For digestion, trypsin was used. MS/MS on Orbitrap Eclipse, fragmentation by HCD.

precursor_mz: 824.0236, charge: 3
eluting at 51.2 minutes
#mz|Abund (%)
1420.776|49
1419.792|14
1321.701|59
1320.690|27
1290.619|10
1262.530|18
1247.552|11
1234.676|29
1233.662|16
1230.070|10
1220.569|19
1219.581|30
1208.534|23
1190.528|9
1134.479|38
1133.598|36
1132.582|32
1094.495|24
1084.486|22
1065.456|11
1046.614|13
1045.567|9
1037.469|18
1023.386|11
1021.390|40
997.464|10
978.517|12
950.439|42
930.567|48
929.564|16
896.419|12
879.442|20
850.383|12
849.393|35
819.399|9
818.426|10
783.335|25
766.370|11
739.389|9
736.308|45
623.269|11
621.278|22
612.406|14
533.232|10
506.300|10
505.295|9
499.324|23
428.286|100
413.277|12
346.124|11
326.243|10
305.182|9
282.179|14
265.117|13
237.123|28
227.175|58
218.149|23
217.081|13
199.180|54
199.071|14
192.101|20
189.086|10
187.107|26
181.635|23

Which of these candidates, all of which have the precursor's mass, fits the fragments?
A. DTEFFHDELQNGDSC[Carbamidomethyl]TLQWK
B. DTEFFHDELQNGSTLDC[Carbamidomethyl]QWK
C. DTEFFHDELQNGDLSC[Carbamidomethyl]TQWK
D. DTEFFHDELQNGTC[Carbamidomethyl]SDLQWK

(B)

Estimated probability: 0.99
Annotated peaks: 621.28 [y4]; 736.31 [y5]; 849.39 [y6]; 950.44 [y7]; 1037.47 [y8]; 1094.50 [y9]; 1208.53 [y10]; 217.08 [b2]; 346.12 [b3]; 1021.39 [b8]; 1134.48 [b9]; 1262.53 [b10]; 1190.53 [y10-H2O]; 199.07 [b2-H2O]; 189.09 [a2]
Likely interfering peptide: LIVSTSDPTLISISAK, 2+, precursor 822.97. Ions: 218.15 [y2]; 227.18 [b2]; 305.18 [y3]; 326.24 [b3]; 413.28 [b4]; 505.30 [y5]; 929.56 [y9]